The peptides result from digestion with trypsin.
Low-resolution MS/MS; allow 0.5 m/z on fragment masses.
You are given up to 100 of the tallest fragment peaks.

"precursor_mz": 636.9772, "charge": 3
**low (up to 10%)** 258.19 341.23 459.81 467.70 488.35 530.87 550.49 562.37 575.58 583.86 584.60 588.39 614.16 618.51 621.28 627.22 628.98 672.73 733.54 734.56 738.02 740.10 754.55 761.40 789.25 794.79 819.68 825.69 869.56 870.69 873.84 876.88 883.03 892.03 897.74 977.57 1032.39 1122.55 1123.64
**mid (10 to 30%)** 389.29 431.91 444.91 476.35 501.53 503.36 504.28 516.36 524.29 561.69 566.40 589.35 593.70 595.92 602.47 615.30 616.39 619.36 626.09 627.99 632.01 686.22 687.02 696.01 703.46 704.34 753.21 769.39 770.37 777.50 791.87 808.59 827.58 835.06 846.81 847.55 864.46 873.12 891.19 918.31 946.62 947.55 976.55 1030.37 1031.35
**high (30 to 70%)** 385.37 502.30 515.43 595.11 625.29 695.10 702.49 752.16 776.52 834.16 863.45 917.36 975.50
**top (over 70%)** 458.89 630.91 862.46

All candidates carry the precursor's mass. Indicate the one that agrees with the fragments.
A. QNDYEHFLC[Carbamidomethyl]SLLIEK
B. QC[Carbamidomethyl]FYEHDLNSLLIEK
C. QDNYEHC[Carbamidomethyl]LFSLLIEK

Option A. Series b and y, matched ions: 17 for A, 6 for B and 12 for C.

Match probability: 0.99
Fragment ions: y7 at 862.46 | b7-H2O++ at 458.89 | b8-H2O++ at 515.43 | y13++ at 834.16 | y6 at 702.49 | y11++ at 695.10 | y12++ at 776.52 | y7 isotope at 863.45 | y4 at 502.30 | y8 at 975.50 | y5 at 615.30 | y7++ at 431.91 | y6 isotope at 703.46 | y8 isotope at 976.55 | y3 at 389.29 | y5 isotope at 616.39 | y14++ at 891.19 | y4 isotope at 503.36 | b8++ at 524.29 | y9 at 1122.55 | y9 isotope at 1123.64 | y8++ at 488.35 | b7++ at 467.70 | y10-H2O++ at 621.28